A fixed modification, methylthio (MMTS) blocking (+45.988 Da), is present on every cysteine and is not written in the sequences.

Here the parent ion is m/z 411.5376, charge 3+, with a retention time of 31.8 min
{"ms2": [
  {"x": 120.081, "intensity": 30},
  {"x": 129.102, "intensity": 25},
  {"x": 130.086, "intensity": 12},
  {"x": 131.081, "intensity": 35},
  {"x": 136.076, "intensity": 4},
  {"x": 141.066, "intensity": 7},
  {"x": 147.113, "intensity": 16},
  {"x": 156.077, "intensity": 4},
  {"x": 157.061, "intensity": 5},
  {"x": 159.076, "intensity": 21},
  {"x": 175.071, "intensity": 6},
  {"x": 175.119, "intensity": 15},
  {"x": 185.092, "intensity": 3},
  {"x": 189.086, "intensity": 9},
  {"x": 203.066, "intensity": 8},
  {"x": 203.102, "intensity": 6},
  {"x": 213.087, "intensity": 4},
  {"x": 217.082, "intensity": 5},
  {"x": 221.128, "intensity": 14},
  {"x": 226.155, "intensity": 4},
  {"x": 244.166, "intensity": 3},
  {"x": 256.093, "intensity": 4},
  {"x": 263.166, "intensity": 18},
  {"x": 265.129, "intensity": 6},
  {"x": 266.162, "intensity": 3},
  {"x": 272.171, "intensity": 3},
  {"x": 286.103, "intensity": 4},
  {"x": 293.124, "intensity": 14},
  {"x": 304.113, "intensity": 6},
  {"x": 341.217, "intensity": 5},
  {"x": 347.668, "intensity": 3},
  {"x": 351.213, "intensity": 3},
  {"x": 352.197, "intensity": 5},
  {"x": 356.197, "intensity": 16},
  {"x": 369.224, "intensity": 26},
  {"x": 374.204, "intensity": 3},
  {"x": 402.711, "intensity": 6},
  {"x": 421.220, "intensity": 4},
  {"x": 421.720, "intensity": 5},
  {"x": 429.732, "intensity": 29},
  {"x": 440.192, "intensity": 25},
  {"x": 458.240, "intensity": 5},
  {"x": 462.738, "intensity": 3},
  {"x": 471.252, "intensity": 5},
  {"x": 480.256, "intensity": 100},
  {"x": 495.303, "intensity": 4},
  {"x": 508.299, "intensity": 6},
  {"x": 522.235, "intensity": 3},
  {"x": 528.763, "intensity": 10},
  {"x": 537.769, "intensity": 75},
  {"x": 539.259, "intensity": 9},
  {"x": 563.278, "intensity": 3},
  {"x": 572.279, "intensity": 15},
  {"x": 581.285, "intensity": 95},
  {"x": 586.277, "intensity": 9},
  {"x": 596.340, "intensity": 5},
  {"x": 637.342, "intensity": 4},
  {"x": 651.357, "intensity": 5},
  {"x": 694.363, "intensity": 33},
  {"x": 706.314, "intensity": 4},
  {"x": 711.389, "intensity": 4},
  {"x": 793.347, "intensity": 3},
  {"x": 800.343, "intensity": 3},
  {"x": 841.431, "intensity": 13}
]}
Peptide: ASDTFGERPPR
How sure: near certain, 99%
Formula: C52H81N17O18
Theoretical neutral mass: 1231.5945 Da
Precursor neutral mass: 1231.591 Da
Peak labels: {"y1 +R": 175.119, "y2 +P": 272.171, "y3 +P": 369.224, "y4++ +R": 263.166, "y6 +GE": 711.389, "y6++": 356.197, "y7++ +F": 429.732, "y8++ +T": 480.256, "y9++ +D": 537.769, "y10++ +S": 581.285, "b2 +AS": 159.076, "y3-H2O": 351.213, "y3-NH3": 352.197, "y4-NH3": 508.299, "y5-NH3": 637.342, "y6-NH3": 694.363, "y7-NH3": 841.431, "y7-NH3++": 421.220, "y8-H2O++": 471.252, "y9-H2O++": 528.763, "y10-H2O++": 572.279, "b2-H2O": 141.066, "b3-H2O": 256.093, "a2": 131.081, "SD-CO internal": 175.071, "DT-CO internal": 189.086, "SD internal": 203.066, "DT internal": 217.082, "SDT-H2O internal": 286.103, "SDT internal": 304.113, "F immonium": 120.081}

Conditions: The sample originates from Marchantia polymorpha. Digest: trypsin. Tandem mass spectra were obtained on Orbitrap Exploris 480 by means of HCD fragmentation.